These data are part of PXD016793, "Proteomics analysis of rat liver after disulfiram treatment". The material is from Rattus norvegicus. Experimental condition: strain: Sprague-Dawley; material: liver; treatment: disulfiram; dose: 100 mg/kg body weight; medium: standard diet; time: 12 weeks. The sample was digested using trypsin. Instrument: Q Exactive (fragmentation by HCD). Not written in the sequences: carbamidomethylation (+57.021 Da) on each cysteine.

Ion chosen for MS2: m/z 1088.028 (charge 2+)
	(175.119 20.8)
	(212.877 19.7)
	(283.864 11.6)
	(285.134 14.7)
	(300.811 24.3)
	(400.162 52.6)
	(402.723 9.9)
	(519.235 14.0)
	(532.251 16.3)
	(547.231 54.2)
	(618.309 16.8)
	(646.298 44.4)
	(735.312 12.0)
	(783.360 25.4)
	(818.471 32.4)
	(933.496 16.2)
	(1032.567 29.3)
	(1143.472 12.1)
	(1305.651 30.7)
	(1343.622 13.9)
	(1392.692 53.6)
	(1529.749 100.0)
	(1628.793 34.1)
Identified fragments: 175.12: y1 +R; 818.47: y8; 933.50: y9 +D; 1032.57: y10 +V; 1305.65: y13 +SAD; 1392.69: y14 +S; 1529.75: y15 +H; 1628.79: y16 +V; 400.16: b3 +N[Deamidated]FH; 547.23: b4 +F; 646.30: b5 +V; 783.36: b6 +H; 1143.47: b10; 519.24: a4; 285.13: internal FH
Suggested sequence: N[Deamidated]FHFVHSSADVDSVVSGTLR (high)
Modified residues: deamidation on N1
Formula: C95H143N27O32
Calculated mass: 2174.0392 Da
Share of listed intensity explained: 81%
Neutral mass: 2174.041 Da